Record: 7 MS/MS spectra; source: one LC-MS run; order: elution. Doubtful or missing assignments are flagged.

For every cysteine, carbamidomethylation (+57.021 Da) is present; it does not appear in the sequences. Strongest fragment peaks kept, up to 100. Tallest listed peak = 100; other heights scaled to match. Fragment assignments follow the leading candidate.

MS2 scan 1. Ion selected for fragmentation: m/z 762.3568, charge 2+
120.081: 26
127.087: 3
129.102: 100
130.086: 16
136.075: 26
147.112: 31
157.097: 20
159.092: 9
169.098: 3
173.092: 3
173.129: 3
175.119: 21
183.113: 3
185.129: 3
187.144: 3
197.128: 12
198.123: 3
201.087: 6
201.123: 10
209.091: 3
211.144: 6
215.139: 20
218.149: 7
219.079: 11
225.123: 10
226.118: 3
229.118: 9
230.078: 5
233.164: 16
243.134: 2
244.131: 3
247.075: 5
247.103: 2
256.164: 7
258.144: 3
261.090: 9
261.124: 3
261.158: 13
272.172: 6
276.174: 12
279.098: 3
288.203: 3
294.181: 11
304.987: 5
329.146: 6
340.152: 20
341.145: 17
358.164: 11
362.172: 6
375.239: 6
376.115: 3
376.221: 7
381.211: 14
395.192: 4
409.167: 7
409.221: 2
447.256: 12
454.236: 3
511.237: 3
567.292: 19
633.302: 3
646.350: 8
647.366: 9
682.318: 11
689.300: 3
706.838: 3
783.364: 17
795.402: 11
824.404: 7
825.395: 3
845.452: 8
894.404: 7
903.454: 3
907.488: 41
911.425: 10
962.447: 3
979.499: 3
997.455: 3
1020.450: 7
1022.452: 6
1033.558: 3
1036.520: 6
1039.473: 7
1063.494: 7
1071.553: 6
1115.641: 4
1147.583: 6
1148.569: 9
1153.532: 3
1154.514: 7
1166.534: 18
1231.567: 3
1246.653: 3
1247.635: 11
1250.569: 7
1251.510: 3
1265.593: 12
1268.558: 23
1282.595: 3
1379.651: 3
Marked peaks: {"y1": 147.11, "y2": 294.18, "y3": 381.21, "y4": 567.29, "y5": 682.32, "y6": 783.36, "y7": 911.43, "y8": 1039.47, "y9": 1154.51, "y10": 1268.56, "b2": 157.10, "b3": 256.16, "y1-NH3": 130.09, "y7-NH3": 894.40, "y8-NH3": 1022.45, "y8-H2O++": 511.24, "a2": 129.10, "int VNN(deam)": 329.15, "immonium F": 120.08, "immonium W": 159.09}
Leading candidate: GVVNN(deam)QQTDWSFK
Estimated probability: 80%
Other possibilities: GVVN(deam)NQQTDWSFK [20%]
Protein: Kinesin-like protein KIF9 (Kif9, Q9WV04)

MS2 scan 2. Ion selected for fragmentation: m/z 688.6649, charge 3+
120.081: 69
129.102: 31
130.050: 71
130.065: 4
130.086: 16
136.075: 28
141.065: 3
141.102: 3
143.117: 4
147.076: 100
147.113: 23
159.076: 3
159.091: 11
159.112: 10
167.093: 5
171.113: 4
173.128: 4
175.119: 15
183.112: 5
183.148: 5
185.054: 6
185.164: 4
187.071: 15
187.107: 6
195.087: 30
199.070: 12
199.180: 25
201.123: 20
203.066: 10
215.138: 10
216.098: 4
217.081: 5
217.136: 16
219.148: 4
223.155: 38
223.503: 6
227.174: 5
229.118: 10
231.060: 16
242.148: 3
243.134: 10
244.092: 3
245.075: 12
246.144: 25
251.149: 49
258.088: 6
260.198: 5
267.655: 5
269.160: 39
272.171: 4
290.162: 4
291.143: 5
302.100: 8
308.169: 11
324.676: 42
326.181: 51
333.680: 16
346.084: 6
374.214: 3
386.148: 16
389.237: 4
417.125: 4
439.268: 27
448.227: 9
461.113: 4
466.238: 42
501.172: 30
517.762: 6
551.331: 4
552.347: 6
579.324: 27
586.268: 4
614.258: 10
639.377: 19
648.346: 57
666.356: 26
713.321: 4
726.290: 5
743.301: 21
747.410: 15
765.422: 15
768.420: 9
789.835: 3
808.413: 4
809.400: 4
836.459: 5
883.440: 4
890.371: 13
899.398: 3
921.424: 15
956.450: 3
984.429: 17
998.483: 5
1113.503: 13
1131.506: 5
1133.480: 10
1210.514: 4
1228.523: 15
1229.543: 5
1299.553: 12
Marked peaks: {"y2": 269.16, "y3": 326.18, "y4": 439.27, "y5": 552.35, "y6": 639.38, "y7": 768.42, "y8": 883.44, "y9": 998.48, "y10": 1113.50, "y11": 1228.52, "y12": 1299.55, "b2": 251.15, "b4": 466.24, "b5": 579.32, "b5++": 290.16, "b6": 666.36, "b6++": 333.68, "b7": 765.42, "b8": 836.46, "y3-H2O": 308.17, "y11-H2O": 1210.51, "b4-H2O": 448.23, "b6-H2O": 648.35, "b6-H2O++": 324.68, "b7-H2O": 747.41, "b7-H2O++": 374.21, "a2": 223.16, "a5": 551.33, "int DDD": 346.08, "int ADDD": 417.13, "int DDDD": 461.11}
Leading candidate: HISQISVADDDDESLLGHL
Estimated probability: 99%
PTMs: none | Molecular formula: C87H138N24O34 | Calculated monoisotopic mass: 2062.9807 Da | Protein: Adenosine 5'-monophosphoramidase HINT1 (Hint1, P70349)

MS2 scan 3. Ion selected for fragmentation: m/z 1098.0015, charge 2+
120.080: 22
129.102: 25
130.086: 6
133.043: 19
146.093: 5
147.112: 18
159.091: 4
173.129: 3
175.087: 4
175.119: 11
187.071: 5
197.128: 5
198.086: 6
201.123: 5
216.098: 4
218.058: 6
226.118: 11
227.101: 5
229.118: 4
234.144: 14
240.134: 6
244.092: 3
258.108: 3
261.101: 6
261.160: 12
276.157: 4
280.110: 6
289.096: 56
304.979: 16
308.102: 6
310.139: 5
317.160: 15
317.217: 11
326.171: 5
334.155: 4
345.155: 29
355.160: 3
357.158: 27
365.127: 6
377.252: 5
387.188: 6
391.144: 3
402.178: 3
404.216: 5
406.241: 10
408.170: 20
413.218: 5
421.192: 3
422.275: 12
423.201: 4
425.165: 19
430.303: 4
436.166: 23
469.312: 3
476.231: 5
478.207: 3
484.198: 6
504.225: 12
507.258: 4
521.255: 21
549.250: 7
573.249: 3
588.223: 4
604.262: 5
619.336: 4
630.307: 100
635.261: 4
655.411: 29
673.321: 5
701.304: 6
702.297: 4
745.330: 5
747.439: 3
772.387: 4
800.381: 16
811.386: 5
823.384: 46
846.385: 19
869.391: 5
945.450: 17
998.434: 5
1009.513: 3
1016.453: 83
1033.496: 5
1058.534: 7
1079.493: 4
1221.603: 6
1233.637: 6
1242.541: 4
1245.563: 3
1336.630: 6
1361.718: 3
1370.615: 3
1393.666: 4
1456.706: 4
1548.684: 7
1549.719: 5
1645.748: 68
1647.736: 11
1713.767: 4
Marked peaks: {"y1": 147.11, "y2": 276.16, "y3": 404.22, "y5": 630.31, "y6": 745.33, "y7": 846.39, "y8": 945.45, "y9": 1058.53, "y10": 1221.60, "y11": 1336.63, "y13": 1548.68, "y14": 1645.75, "y14++": 823.38, "b3": 289.10, "b4": 436.17, "b5": 549.25, "y1-H2O": 129.10, "y1-NH3": 130.09, "y3-NH3": 387.19, "y9-NH3++": 521.26, "a3": 261.10, "a4": 408.17, "int VT-CO": 173.13, "int VT": 201.12, "int GC": 218.06, "int PE": 227.10, "int EQ": 258.11, "int FL": 261.16, "int PPD": 310.14, "int PEQ": 355.16, "int GCF": 365.13, "int CFL": 421.19, "int PPDD": 425.17, "int PDDYL": 604.26, "immonium F": 120.08, "immonium C(cam)": 133.04}
Leading candidate: AGCFLPPDDYLVTDPEQEK with an M+1 precursor
Estimated probability: 99%
PTMs: only the fixed ones | Molecular formula: C97H144N22O34S | Calculated monoisotopic mass: 2192.9936 Da | Protein: Mediator of DNA damage checkpoint protein 1 (Mdc1, Q5PSV9)

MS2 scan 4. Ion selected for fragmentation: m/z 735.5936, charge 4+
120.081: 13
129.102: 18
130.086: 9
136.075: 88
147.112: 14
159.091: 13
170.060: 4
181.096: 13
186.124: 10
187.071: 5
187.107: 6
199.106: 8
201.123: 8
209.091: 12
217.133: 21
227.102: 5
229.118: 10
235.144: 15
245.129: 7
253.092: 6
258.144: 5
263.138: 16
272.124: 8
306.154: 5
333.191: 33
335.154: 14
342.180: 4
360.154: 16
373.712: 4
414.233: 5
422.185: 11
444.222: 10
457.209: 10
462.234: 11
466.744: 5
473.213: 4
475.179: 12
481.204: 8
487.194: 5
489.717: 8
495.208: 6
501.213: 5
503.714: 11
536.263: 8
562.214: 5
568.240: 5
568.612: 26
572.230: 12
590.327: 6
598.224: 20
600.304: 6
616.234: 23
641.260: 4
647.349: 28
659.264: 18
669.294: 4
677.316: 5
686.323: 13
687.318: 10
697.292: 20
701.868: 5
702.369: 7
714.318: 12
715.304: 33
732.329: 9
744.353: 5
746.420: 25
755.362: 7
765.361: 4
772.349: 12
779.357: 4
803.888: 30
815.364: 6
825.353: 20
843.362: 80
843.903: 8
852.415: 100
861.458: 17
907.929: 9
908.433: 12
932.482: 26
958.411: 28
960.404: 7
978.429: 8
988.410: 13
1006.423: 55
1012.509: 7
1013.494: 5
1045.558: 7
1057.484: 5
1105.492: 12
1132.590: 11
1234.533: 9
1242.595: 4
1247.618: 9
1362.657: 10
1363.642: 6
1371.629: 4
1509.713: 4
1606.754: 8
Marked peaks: {"y1": 147.11, "y2": 333.19, "y3": 462.23, "y4": 590.33, "y5": 647.35, "y6": 746.42, "y6++": 373.71, "y8": 932.48, "y8++": 466.74, "y9": 1045.56, "y10": 1132.59, "y11": 1247.62, "y12": 1362.66, "y13": 1509.71, "y13++": 755.36, "y14": 1606.75, "y14++": 803.89, "y14+++": 536.26, "y15++": 852.42, "y15+++": 568.61, "b4": 501.21, "b5": 616.23, "b6": 715.30, "b7": 843.36, "b7++": 422.19, "b8": 1006.42, "b8++": 503.71, "b9": 1105.49, "b10": 1234.53, "y1-H2O": 129.10, "y1-NH3": 130.09, "y3-H2O": 444.22, "y15-NH3++": 843.90, "y16-H2O++": 907.93, "y16-NH3++": 908.43, "b5-H2O": 598.22, "b6-H2O": 697.29, "b7-H2O": 825.35, "b8-H2O": 988.41, "b13-H2O++": 779.36, "a4": 473.21, "a7": 815.36, "a8": 978.43, "int GK": 186.12, "int AD": 187.07, "int EP-CO": 199.11, "int SI": 201.12, "int EP-H2O": 209.09, "int PF-CO": 217.13, "int EP": 227.10, "int VE": 229.12, "int YV-CO": 235.14, "int PF": 245.13, "int HD": 253.09, "int KE": 258.14, "int YV": 263.14, "int DVG": 272.12, "int PPF": 342.18, "int PFD": 360.15, "int VGKE": 414.23, "int PPFD": 457.21, "int PFDD": 475.18, "int SFHD": 487.19, "int PFDDS": 562.21, "int PPFDD": 572.23, "int PPFDDS": 659.26, "immonium F": 120.08, "immonium Y": 136.08, "immonium W": 159.09}
Leading candidate: ESFHDVQYVEPPFDDSIADVGKEWK with an M+2 precursor
Estimated probability: 99%
PTMs: none | Molecular formula: C134H189N31O44 | Calculated monoisotopic mass: 2936.3505 Da

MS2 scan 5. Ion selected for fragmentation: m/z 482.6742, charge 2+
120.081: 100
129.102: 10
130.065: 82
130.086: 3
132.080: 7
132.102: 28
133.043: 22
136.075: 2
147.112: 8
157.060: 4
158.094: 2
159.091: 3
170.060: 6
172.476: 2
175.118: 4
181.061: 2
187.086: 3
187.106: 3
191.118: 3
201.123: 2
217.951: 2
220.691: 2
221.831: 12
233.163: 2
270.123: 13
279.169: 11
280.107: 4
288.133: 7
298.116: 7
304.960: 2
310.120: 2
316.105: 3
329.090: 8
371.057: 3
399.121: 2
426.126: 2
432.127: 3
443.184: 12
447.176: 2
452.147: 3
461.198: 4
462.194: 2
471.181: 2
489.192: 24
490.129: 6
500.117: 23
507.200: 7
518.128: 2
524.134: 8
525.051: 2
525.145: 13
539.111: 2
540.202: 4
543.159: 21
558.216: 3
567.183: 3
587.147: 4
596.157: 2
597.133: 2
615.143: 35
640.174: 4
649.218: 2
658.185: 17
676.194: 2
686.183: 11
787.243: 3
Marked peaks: {"y1": 132.10, "y2": 279.17, "y4": 489.19, "y5": 649.22, "b4": 615.14, "b5": 686.18, "y4-H2O": 471.18, "b2-H2O": 298.12, "b4-H2O": 597.13, "a2": 288.13, "a4": 587.15, "a5": 658.19, "int CD(al)A": 371.06, "int CD(al)AF": 518.13, "immonium F": 120.08, "immonium C(cam)": 133.04, "immonium W": 159.09}
Leading candidate: EWCDAFL and an aluminium ion in place of three protons (+23.958 Da), position not fixed by the fragments
Estimated probability: 90%
Protein: Barrier-to-autointegration factor (Banf1, O54962)

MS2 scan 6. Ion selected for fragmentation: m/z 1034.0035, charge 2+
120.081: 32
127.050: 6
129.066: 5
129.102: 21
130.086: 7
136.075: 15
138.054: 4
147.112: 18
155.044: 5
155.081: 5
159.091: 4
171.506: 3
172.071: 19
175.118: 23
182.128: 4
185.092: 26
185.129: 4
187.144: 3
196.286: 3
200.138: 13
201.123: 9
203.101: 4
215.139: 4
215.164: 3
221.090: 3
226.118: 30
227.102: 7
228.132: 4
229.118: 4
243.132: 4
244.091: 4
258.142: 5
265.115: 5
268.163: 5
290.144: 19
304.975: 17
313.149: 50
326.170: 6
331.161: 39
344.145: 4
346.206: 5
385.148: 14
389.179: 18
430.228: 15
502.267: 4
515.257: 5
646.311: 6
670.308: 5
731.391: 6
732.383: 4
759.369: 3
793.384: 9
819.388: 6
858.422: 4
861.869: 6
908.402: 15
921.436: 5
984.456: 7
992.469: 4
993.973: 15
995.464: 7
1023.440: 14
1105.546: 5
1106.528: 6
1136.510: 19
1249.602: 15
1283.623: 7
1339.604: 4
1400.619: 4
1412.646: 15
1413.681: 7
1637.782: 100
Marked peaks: {"y1": 175.12, "y2": 290.14, "y5": 646.31, "y6": 793.38, "y7": 908.40, "y8": 1023.44, "y9": 1136.51, "y10": 1249.60, "y11": 1412.65, "y13": 1637.78, "y13++": 819.39, "b2": 203.10, "b3": 331.16, "b4": 430.23, "b2-H2O": 185.09, "b3-H2O": 313.15, "int QV-CO": 200.14, "int LD-CO": 201.12, "int PQ": 226.12, "int QV": 228.13, "int LD": 229.12, "int QN(deam)": 244.09, "int LDD": 344.15, "int PQY": 389.18, "int PQYI": 502.27, "immonium F": 120.08, "immonium Y": 136.08}
Leading candidate: TTQVPQYILDDFIQN(deam)DR
Estimated probability: 98%
PTMs: deamidation on N15 | Molecular formula: C91H139N23O32 | Calculated monoisotopic mass: 2065.9956 Da | Protein: ATP-dependent RNA helicase A (Dhx9, O70133)

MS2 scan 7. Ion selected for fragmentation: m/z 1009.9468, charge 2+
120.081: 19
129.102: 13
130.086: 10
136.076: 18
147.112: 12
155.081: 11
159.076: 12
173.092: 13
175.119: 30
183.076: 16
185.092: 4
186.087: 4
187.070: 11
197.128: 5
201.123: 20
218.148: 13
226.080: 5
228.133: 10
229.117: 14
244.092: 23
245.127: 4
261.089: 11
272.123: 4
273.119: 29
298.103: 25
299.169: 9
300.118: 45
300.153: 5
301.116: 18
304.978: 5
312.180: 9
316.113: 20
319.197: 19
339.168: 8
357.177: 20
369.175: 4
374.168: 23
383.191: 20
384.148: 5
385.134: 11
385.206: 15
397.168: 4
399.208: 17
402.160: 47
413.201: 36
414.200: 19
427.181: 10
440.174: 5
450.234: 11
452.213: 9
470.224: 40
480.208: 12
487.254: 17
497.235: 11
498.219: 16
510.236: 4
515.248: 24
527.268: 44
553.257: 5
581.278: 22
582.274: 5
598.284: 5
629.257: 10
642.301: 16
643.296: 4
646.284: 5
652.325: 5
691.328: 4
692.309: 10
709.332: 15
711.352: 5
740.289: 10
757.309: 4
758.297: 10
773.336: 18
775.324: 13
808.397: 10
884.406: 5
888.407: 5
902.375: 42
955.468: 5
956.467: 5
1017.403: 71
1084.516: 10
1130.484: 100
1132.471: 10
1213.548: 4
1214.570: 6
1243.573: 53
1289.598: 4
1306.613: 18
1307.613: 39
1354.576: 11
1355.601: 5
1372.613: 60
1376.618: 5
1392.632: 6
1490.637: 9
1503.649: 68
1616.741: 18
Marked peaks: {"y1": 175.12, "y2": 312.18, "y3": 399.21, "y4": 527.27, "y5": 642.30, "y6": 773.34, "y7": 902.38, "y8": 1017.40, "y9": 1130.48, "y10": 1243.57, "y11": 1372.61, "y12": 1503.65, "y13": 1616.74, "b2": 159.08, "b3": 273.12, "b4": 402.16, "b5": 515.25, "b6": 646.28, "b7": 775.32, "b8": 888.41, "b12": 1376.62, "y4-NH3": 510.24, "y11-NH3": 1355.60, "b4-H2O": 384.15, "b4-NH3": 385.13, "b5-H2O": 497.24, "b5-NH3": 498.22, "b6-NH3": 629.26, "b7-H2O": 757.31, "b7-NH3": 758.30, "a3": 245.13, "a4": 374.17, "a5": 487.25, "int LD-CO": 201.12, "int NE-H2O": 226.08, "int LD": 229.12, "int NE": 244.09, "int ME": 261.09, "int GNE": 301.12, "int NEL-H2O": 339.17, "int NEL": 357.18, "int GNEL": 414.20}
Leading candidate: TGNELMEILDEMDQSHR with an M+1 precursor
Estimated probability: 99%
PTMs: none | Molecular formula: C81H132N24O32S2 | Calculated monoisotopic mass: 2016.8881 Da | Protein: Zinc finger TRAF-type-containing protein 1 (Zftraf1, P0DW87)

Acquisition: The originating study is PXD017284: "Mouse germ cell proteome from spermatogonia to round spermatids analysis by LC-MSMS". Species: Mus musculus. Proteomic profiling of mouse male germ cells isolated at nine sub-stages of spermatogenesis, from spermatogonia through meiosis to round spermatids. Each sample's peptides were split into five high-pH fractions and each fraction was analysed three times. Conditions of this sample: material: male germ cells; time: round spermatids; fraction: fraction 1. The protease here was trypsin. Instrument: Q Exactive HF; fragmentation: HCD.